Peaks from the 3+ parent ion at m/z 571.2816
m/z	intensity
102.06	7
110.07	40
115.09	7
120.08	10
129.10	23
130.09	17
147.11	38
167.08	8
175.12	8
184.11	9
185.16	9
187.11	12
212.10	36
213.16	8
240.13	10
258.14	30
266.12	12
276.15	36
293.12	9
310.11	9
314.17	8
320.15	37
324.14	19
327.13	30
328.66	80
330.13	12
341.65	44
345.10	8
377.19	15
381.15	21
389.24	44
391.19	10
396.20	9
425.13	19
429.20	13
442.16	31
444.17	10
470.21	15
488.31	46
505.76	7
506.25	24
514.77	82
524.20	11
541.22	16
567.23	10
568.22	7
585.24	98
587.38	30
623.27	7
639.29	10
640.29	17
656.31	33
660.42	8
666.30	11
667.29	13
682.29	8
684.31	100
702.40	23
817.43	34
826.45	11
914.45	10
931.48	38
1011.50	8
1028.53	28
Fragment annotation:
y1 147.11
y2 276.15
y3 389.24
y4 488.31
y5 587.38
y6 702.40
y7 817.43
y8 931.48
y9 1028.53
y9²⁺ 514.77
b4 470.21
b5 585.24
b5²⁺ 293.12
b6 684.31
b7²⁺ 391.19
y1-H2O 129.10
y1-NH3 130.09
y2-H2O 258.14
y8-NH3 914.45
y9-NH3 1011.50
y9-H2O²⁺ 505.76
y9-NH3²⁺ 506.25
b3-H2O 324.14
b5-H2O 567.23
b5-NH3 568.22
b6-H2O 666.30
b6-NH3 667.29
a6 656.31
internal-PN-CO 184.11
internal-VI-CO 185.16
internal-PN 212.10
internal-VI 213.16
internal-HQ 266.12
internal-DVV 314.17
internal-PND 327.13
internal-DDV 330.13
internal-NDD 345.10
internal-HQD 381.15
internal-DDVV 429.20
internal-PNDD 442.16
internal-NDDV 444.17
internal-PNDDV 541.22
internal-PNDDVV 640.29
imm(E) 102.06
imm(H) 110.07
imm(F) 120.08
Peptide call: GFHQDVPNDDVVIEK, confident
Modified residues: none; Error: +1.0 ppm; Intensity explained: 78%; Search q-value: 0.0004; Source protein: Peptidyl-prolyl cis-trans isomerase (C7S16_1276, A0AAW9CYJ9); Species: Burkholderia thailandensis; Observed mass: 1710.823 Da; Order taken from the database: G1-Q4

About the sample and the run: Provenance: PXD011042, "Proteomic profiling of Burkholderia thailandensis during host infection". Species in the dataset: Homo sapiens and Burkholderia thailandensis. The study applies BONCAT labelling (azidonorleucine incorporated through an engineered methionyl-tRNA synthetase, then biotin click chemistry and streptavidin enrichment) to Burkholderia thailandensis. It profiles the bacterial proteome during infection of A549 human lung epithelial cells and compares it with bacterial monoculture in LB. Input lysates and enriched eluates were analysed, with three biological replicates per condition for the quantitative comparison. Protease for the digest: trypsin. Analysis was carried out on Q Exactive.